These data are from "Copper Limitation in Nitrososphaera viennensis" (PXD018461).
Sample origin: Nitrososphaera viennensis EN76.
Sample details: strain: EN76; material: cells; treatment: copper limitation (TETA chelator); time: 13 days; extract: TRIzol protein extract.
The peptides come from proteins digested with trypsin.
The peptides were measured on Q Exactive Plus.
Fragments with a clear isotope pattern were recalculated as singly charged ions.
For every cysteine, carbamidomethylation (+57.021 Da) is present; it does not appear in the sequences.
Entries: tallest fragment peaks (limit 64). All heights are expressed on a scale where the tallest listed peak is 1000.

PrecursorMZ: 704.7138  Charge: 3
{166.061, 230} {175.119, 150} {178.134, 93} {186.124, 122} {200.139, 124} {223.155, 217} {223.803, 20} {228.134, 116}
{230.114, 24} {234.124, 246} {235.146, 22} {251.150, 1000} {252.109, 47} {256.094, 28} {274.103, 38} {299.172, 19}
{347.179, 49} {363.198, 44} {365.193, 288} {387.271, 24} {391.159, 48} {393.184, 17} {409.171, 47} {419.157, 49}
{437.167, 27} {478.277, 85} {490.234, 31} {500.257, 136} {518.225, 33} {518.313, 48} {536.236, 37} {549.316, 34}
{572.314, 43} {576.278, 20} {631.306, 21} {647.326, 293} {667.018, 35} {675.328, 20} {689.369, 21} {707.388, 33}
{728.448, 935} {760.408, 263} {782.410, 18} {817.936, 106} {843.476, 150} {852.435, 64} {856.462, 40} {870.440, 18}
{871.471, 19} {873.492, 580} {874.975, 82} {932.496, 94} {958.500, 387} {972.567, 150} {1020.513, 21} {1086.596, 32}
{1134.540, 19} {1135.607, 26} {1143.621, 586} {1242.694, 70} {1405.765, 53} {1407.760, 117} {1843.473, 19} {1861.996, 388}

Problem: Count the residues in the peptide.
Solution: Residue count: 19.

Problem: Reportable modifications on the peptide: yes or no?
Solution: No, there is none to report.

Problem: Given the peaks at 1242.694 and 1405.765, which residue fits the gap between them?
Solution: The residue mass of tyrosine (Y) is 163.063, which matches the gap of 163.071.

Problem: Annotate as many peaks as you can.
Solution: 251.15 (b2+); 728.45 (y6+); 1143.62 (y10+); 1862.00 (y17+); 958.50 (y8+); 365.19 (b3+); 223.16 (a2+); 175.12 (y1+); 843.48 (y7+); 200.14 (int. NI-CO); 186.12 (int. GK); 228.13 (int. NI); 817.94 (y15++); 478.28 (b4+); 1242.69 (y11+); 852.44 (b8-H2O+); 1405.77 (y12+); 347.18 (b3-H2O+); 518.31 (y4+); 252.11 (int. HN); 572.31 (y10++); 667.02 (y18+++); 549.32 (b5+); 707.39 (b7+); 1086.60 (y9+); 230.11 (int. AGT); 387.27 (y3+); 689.37 (b7-H2O+); 299.17 (int. NIA); 870.44 (b8+); 782.41 (y14++)

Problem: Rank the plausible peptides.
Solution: LHNIAGTYVGKDDPIMIVR
Est. probability: 99%